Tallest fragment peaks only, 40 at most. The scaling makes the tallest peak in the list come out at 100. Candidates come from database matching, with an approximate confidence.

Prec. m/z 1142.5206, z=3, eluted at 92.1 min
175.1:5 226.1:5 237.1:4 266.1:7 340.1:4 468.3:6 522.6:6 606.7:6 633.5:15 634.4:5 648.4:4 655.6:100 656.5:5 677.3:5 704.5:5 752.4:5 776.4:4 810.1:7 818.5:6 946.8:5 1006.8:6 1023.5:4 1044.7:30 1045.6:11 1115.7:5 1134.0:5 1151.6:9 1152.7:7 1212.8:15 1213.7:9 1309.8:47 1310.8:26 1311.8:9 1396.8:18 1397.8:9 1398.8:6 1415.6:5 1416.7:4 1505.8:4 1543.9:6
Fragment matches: 175.1 [y1 +R], 633.5 [y5], 704.5 [y6 +A], 818.5 [y7 +N], 1044.7 [y9 +PE], 1115.7 [y10 +A], 1212.8 [y11 +P], 1309.8 [y12 +P], 655.6 [y12^2], 1396.8 [y13 +S], 1543.9 [y14 +F], 752.4 [b6], 1415.6 [b12], 634.4 [y5+i], 1045.6 [y9+i], 1213.7 [y11+i], 1310.8 [y12+i], 1397.8 [y13+i], 1416.7 [b12+i]
Match: TYPGFWC(cam)GASC(cam)QPQNQFSPPAPENAPFTIR
Estimated confidence: highly likely
PTMs: carbamidomethylation on C7 and carbamidomethylation on C11 | Molecular formula: C154H217N41O45S2 | Calculated mass: 3424.5394 Da | Intensity explained: 73% | Bonds covered: 12 of 29 | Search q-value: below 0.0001 | Protein match: Kinesin motor domain-containing protein (TGME49_267370, S8EYX5) | Position in protein: 789-818 | Taxon: Toxoplasma gondii | Measured neutral mass: 3424.540 Da

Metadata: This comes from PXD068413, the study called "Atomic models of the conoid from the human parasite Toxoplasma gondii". The sample was prepared from Toxoplasma gondii. Proteolysis: trypsin. Spectrometer: Orbitrap Eclipse. The fragment scans are low resolution (about ±0.5 m/z).